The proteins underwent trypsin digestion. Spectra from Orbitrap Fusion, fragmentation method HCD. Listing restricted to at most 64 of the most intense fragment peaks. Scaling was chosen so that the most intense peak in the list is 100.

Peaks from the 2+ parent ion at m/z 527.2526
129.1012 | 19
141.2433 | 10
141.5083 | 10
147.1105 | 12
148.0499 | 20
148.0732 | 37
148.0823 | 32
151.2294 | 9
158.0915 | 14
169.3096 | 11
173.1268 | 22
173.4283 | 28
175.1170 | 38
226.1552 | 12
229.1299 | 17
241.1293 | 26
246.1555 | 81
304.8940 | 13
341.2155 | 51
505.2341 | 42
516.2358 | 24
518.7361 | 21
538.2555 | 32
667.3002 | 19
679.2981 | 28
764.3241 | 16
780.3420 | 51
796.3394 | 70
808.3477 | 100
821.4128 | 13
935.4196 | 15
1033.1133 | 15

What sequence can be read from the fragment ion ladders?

The precursor is at m/z 527.2526, its charge is 2+, and its neutral mass is 1052.491 Da.

y series from the C-terminal end, starting value H2O + H+ (19.018):
y1 175.1170: +156.0992 = R
y2 246.1555: +71.0385 = A
y4 538.2555: +292.1000 = tentatively E + Y, order unknown
y5 667.3002: +129.0447 = E
y6 796.3394: +129.0392 = E
Step from the last y ion to MH+: 257.16 = tentatively R + T, order unknown

From the N-terminus, the b series, with one proton (1.007) as its origin:
b? 516.2358: +515.2285 = residues left unassigned
b? 679.2981: +163.0623 = Y
b? 808.3477: +129.0496 = E
Subtract the last b ion from the whole peptide (MH+, less water): 227.14 = tentatively A + R, or L/I + N, or Q + V, order unknown

Partial sequence: [gap 257.16]EEYEAR.

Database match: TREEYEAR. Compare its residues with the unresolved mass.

Gap 257.16 -> TR (257.149)
Total: 1052.489 Da calculated, 1052.491 Da from the precursor.

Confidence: 99%
Fragment ions:
  158.0915 y1-17
  175.1170 y1
  229.1299 y2-17
  241.1293 b2-17
  246.1555 y2
  516.2358 b4
  518.7361 parent-17(2+)
  538.2555 y4
  667.3002 y5
  679.2981 b5
  780.3420 a6
  796.3394 y6
  808.3477 b6
  935.4196 y7-17